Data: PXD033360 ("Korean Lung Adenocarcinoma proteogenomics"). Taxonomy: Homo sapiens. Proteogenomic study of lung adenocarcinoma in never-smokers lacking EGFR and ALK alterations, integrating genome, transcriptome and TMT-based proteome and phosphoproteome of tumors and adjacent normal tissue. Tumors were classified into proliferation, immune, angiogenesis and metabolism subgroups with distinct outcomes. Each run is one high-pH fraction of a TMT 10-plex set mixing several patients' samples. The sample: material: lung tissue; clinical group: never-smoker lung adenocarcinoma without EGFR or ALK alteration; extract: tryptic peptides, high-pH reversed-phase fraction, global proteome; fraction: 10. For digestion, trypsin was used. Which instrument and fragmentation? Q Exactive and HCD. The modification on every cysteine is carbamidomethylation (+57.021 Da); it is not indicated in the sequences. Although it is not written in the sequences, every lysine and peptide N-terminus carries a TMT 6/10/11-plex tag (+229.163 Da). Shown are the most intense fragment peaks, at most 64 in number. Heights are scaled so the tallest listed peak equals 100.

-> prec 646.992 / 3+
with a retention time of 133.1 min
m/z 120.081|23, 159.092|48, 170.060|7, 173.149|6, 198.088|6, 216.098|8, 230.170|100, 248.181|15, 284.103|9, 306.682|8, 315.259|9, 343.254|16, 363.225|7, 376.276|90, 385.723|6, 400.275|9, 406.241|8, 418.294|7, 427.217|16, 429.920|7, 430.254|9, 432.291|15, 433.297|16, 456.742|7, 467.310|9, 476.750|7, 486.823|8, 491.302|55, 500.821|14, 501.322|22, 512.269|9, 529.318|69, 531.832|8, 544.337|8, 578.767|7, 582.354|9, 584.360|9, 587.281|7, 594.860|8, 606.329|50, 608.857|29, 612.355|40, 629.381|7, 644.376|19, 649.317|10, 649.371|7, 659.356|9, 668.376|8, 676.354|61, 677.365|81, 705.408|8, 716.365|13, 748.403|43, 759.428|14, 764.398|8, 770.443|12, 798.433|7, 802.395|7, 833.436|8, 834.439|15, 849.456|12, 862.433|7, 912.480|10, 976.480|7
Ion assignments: 376.28 (y1 +K) | 491.30 (y2 +D) | 606.33 (y3 +D) | 677.37 (y4 +A) | 748.40 (y5 +A) | 849.46 (y6 +T) | 343.25 (b1 +L) | 400.28 (b2 +G) | 529.32 (b3 +E) | 676.35 (b4 +M[Oxidation]) | 862.43 (b5 +W) | 976.48 (b6 +N) | 659.36 (y4-H2O) | 612.36 (b4-CH4SO) | 798.43 (b5-CH4SO) | 912.48 (b6-CH4SO) | 315.26 (a1) | 501.32 (a3) | 834.44 (a5) | 198.09 (NT-H2O internal) | 216.10 (NT internal) | 159.09 (immonium W) | 230.17 (whole tag)
Best match: LGEM[Oxidation]WNNTAADDK
Chance of being right: 99%
Modified residues: oxidation on M4 | Molecular formula: C77[13C]8H133N19[15N]2O28S | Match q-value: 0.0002 | Precursor neutral mass: 1937.954 Da